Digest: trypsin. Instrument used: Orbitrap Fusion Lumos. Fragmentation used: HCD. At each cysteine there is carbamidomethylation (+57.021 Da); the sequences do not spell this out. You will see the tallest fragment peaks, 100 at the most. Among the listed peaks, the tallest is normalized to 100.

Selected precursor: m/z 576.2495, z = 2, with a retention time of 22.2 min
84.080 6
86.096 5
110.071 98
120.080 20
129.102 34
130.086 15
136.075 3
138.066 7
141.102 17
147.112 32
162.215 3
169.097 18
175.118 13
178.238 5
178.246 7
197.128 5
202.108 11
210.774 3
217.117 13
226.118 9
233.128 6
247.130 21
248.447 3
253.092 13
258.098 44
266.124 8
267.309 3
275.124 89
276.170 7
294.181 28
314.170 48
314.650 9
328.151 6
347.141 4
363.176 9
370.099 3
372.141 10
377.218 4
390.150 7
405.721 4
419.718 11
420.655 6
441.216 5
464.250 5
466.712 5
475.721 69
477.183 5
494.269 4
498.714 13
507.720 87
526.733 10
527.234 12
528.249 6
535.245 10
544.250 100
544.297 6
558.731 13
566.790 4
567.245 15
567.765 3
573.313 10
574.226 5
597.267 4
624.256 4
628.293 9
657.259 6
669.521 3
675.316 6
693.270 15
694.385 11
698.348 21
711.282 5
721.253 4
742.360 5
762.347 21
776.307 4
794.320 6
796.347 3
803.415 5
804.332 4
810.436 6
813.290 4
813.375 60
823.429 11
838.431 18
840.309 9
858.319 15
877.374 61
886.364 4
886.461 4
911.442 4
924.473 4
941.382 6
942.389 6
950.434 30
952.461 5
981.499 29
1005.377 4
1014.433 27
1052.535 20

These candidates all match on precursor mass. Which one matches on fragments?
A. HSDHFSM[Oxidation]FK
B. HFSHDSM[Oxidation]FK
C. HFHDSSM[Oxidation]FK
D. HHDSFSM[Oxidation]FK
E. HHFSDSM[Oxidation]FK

D - HHDSFSM[Oxidation]FK. Matched b and y ions by option: 12 for A, 10 for B, 10 for C, 16 for D and 12 for E.

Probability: 99%
Explained peaks: y1 147.112, y2 294.181, y3 441.216, y4 528.249, y5 675.316, y6 762.347, y7 877.374, y8 1014.433, y8^2+ 507.720, b2 275.124, b3 390.150, b4 477.183, b5 624.256, b6 711.282, b7 858.319, b8 1005.377, y1-H2O 129.102, y1-NH3 130.086, y2-H2O 276.170, y3-CH4SO 377.218, y4-CH4SO 464.250, y6-CH4SO 698.348, y7-CH4SO 813.375, y8-CH4SO 950.434, y8-CH4SO^2+ 475.721, y8-H2O^2+ 498.714, b3-H2O 372.141, b6-H2O 693.270, b6-H2O^2+ 347.141, b7-CH4SO 794.320, b7-H2O 840.309, b7-H2O^2+ 420.655, b8-CH4SO 941.382, a2 247.130, parent-CH4SO^2+ 544.250, parent-H2O^2+ 567.245, internal-HD 253.092, imm(K-NH3) 84.080, imm(H) 110.071, imm(F) 120.080, b8-CH4SO isotope 942.389